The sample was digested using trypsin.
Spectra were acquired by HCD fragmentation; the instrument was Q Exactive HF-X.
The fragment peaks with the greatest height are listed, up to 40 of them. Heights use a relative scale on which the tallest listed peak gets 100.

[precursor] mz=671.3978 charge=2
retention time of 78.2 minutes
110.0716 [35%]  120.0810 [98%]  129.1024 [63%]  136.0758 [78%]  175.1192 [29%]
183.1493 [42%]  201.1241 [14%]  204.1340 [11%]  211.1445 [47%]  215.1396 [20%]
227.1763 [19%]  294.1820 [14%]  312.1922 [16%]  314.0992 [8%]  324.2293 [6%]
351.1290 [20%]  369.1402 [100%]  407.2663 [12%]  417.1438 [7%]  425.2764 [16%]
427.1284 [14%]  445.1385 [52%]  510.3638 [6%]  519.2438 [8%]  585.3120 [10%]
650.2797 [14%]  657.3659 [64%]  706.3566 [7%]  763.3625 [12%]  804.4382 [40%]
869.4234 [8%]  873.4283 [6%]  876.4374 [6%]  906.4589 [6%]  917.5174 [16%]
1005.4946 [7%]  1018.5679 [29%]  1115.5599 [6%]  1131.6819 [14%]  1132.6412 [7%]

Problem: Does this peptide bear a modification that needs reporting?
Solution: No.

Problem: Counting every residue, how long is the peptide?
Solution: It has 12 residues.

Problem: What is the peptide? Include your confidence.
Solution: LPLTLFPSANLR, near certain, 99%

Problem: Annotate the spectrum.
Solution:
120.0810: immonium F
657.3659: y6
211.1445: b2
183.1493: a2
804.4382: y7
175.1192: y1
1018.5679: y9
215.1396: int LT
425.2764: b4
312.1922: int PLT
917.5174: y8
294.1820: int PLT-H2O
407.2663: b4-H2O
324.2293: b3

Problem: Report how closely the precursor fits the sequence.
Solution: Using the theoretical m/z of 671.3981, one obtains an error of -0.4 ppm.

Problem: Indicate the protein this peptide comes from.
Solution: Four and a half LIM domains protein 1 (Fhl1, A2AEY2), residues 255 to 266.

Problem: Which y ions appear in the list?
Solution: y1, y6, y7, y8 and y9.

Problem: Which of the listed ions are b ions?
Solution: b2, b3 and b4.